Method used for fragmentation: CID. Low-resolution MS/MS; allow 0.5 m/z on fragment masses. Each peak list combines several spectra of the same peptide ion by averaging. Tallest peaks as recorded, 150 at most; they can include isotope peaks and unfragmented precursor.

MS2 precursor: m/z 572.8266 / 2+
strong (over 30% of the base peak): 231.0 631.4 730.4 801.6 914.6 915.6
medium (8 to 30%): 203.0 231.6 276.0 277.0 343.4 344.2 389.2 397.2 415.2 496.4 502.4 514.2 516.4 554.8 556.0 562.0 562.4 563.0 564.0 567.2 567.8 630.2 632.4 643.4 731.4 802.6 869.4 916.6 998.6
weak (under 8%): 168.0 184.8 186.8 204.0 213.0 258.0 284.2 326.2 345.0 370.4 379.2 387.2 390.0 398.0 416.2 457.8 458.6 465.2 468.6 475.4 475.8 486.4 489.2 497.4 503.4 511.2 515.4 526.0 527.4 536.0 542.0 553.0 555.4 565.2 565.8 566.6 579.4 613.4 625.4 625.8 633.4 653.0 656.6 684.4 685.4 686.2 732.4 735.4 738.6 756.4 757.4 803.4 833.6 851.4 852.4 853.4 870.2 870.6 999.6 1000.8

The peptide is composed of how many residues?
The peptide has 10 residues.

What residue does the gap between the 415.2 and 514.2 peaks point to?
Taking the difference yields 99.0, in agreement with valine (V), residue mass 99.1.

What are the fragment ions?
* 276.0 = y2
* 389.2 = y3
* 502.4 = y4
* 631.4 = y5
* 730.4 = y6
* 801.6 = y7
* 914.6 = y8
* 231.0 = b2
* 344.2 = b3
* 415.2 = b4
* 514.2 = b5
* 643.4 = b6
* 756.4 = b7
* 869.4 = b8
* 998.6 = b9
* 613.4 = y5-H2O
* 213.0 = b2-H2O
* 326.2 = b3-H2O
* 397.2 = b4-H2O
* 496.4 = b5-H2O
* 625.4 = b6-H2O
* 851.4 = b8-H2O
* 203.0 = a2
* 387.2 = a4
* 564.0 = parent-H2O 2+
* 416.2 = b4 M+1
* 632.4 = y5 M+1
* 731.4 = y6 M+1
* 802.6 = y7 M+1
* 915.6 = y8 M+1
* 999.6 = b9 M+1

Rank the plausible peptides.
#1 TELAVELLEK (99%)

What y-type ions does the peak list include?
y2, y3, y4, y5, y6, y7 and y8.

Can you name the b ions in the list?
b2, b3, b4, b5, b6, b7, b8 and b9.

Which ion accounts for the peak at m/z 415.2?
That peak, m/z 415.2, is b4: the first 4 residues (TELA), charge 1+.